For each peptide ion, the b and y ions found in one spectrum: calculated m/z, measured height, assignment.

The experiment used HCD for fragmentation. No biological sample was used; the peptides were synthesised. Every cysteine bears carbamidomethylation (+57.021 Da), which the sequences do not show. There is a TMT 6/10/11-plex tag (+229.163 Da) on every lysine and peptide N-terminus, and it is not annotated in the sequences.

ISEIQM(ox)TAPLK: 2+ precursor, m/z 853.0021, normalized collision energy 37
343.254|35 <b1>
376.276|51 <y1>
430.286|21 <b2>
489.360|5 <y2>
559.329|71 <b3>
586.413|100 <y3>
657.450|47 <y4>
672.413|40 <b4>
758.497|18 <y5>
800.472|40 <b5>
905.533|2 <y6>
947.507|4 <b6>
1033.591|2 <y7>
1048.555|4 <b7>
1119.592|4 <b8>
1362.750|1 <y10>

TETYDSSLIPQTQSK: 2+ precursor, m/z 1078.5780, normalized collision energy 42
331.218|75 <b1>
376.276|71 <y1>
460.260|100 <b2>
463.308|73 <y2>
561.308|57 <b3>
591.366|28 <y3>
692.414|39 <y4>
724.371|21 <b4>
820.473|7 <y5>
839.398|98 <b5>
917.525|87 <y6>
926.430|38 <b6>
1013.462|69 <b7>
1030.609|6 <y7>
1126.547|28 <b8>
1239.631|8 <b9>
1317.758|1 <y10>

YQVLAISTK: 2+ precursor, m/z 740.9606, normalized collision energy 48
376.276|23 <y1>
393.234|72 <b1>
477.323|13 <y2>
521.292|100 <b2>
564.355|21 <y3>
620.361|40 <b3>
677.440|6 <y4>
733.445|28 <b4>
748.477|6 <y5>
804.482|14 <b5>
861.561|3 <y6>
917.566|2 <b6>